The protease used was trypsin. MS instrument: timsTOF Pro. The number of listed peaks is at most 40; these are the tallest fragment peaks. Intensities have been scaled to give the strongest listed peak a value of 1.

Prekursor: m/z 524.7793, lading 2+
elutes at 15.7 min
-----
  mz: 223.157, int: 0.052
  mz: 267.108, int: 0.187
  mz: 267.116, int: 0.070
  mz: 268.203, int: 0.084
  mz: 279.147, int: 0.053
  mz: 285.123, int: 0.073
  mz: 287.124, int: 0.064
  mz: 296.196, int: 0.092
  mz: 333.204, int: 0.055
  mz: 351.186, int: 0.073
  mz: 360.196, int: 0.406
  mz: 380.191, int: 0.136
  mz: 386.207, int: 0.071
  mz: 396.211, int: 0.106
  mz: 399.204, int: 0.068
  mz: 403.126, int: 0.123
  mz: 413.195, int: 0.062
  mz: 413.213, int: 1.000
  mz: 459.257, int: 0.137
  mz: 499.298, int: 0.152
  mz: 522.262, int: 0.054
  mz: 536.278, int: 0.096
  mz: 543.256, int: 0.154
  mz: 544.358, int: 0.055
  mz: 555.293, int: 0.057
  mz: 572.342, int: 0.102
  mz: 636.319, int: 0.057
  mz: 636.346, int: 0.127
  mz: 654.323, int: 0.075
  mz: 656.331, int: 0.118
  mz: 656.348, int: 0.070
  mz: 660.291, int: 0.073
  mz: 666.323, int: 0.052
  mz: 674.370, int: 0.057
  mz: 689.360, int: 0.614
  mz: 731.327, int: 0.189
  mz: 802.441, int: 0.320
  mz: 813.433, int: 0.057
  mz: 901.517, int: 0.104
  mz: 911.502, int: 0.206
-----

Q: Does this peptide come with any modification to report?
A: Yes; oxidation on M1.

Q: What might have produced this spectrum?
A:
  M(ox)VIYIHEK (strong)

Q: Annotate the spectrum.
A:
HE internal 267.108
b3-CH4SO 296.196
b3 360.196
IHE internal 380.191
y3 413.213
b4-CH4SO 459.257
YIHE internal 543.256
b5-CH4SO 572.342
b5 636.346
y5 689.360
y6 802.441
y7 901.517